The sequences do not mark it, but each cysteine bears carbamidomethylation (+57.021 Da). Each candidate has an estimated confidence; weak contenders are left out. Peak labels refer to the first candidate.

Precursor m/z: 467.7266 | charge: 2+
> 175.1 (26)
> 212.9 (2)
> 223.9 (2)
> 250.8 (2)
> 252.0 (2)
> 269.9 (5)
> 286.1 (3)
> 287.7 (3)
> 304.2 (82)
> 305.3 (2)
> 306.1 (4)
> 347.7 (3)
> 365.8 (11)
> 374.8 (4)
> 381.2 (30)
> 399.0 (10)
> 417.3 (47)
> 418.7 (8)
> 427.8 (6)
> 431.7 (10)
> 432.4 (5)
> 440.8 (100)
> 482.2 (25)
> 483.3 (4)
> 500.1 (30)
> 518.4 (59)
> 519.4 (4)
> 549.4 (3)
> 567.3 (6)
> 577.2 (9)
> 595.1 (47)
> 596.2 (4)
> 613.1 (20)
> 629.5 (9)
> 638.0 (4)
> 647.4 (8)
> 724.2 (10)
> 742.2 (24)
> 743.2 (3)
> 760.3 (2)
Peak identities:
y1	175.1
y2	304.2
y3	417.3
y4	518.4
y5	647.4
y6^2	374.8
b7	760.3
y2-18	286.1
y5-18	629.5
y6-18^2	365.8
y4 iso1	519.4
Best match: EGTETIER
Certainty: confident, 99%
Not ruled out: none close
Mods: none
Formula: C37H63N11O17
Monoisotopic mass: 933.4403 Da
Bonds covered: 6 of 7
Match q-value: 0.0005
Organism: Bacillus subtilis
Observed mass: 933.439 Da

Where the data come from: Organism: Bacillus subtilis subsp. subtilis str. 168. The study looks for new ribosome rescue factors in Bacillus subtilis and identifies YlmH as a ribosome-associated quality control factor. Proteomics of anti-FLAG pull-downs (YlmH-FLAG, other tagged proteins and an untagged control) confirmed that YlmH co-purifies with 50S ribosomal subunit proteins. The sample: strain: 168; material: cells; medium: LB; extract: anti-FLAG affinity pull-down, in-gel tryptic digest. enzyme=trypsin. The instrument used was Q Exactive Plus. Fragment tolerance: 0.5 m/z.